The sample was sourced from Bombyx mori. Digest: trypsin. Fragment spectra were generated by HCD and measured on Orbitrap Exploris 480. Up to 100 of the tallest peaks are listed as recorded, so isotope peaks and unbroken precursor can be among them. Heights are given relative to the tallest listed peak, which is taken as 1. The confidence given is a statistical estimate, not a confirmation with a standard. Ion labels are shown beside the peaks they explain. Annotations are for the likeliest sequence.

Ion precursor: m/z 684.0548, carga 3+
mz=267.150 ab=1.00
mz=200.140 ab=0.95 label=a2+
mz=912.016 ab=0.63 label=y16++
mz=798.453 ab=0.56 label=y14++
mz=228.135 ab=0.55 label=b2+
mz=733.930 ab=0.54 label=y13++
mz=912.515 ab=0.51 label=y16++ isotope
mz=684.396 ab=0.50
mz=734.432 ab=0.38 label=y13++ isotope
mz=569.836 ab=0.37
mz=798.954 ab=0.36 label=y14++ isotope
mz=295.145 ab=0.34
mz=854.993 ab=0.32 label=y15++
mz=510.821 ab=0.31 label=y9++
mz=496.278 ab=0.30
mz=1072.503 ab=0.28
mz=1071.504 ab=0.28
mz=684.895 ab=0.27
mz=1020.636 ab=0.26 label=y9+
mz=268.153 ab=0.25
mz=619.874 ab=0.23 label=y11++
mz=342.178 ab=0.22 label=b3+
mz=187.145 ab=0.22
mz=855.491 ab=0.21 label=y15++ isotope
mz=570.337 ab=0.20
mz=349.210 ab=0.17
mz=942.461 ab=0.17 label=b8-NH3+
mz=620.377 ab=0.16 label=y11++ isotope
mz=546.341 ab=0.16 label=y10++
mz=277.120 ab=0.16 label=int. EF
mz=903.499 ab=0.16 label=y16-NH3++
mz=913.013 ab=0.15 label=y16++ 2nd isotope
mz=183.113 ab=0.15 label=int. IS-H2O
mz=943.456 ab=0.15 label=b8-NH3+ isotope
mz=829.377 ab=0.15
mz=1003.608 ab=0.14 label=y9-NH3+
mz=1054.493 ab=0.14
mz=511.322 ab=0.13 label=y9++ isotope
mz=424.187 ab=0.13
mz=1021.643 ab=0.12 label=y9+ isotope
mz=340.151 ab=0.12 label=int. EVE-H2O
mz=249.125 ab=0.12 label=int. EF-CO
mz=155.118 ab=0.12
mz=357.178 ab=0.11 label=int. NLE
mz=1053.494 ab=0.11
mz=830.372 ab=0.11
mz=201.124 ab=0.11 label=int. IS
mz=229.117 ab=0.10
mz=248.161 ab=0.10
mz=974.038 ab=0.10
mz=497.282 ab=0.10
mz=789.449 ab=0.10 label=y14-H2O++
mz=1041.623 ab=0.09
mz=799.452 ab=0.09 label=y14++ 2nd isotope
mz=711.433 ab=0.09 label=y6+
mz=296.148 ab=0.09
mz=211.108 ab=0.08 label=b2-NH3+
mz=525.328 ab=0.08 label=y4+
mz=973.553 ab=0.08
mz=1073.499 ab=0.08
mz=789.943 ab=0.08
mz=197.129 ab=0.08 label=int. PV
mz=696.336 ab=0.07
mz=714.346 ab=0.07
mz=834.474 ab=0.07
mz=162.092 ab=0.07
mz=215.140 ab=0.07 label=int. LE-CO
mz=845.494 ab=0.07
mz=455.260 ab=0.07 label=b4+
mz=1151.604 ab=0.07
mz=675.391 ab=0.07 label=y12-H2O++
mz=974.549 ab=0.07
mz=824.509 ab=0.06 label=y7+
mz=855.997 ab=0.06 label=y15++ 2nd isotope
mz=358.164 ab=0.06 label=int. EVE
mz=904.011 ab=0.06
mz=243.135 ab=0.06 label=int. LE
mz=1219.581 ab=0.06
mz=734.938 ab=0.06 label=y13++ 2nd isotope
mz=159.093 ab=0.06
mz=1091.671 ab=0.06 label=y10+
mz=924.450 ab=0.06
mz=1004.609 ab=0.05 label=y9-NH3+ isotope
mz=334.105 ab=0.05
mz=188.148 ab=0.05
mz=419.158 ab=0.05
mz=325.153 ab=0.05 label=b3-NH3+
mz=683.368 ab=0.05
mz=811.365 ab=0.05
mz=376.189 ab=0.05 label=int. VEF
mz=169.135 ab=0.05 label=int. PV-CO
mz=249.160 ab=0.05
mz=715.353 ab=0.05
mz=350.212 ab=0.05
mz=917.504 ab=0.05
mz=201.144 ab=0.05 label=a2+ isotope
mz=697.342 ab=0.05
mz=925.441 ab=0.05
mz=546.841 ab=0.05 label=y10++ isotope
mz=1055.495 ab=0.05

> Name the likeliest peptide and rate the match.
NINLEVEFAPVISVPRPR
Probability: 99%

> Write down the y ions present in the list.
y4, y6, y7, y9, y10, y11, y13, y14, y15 and y16.

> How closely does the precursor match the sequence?
Calc. m/z 684.0530, error +2.7 ppm.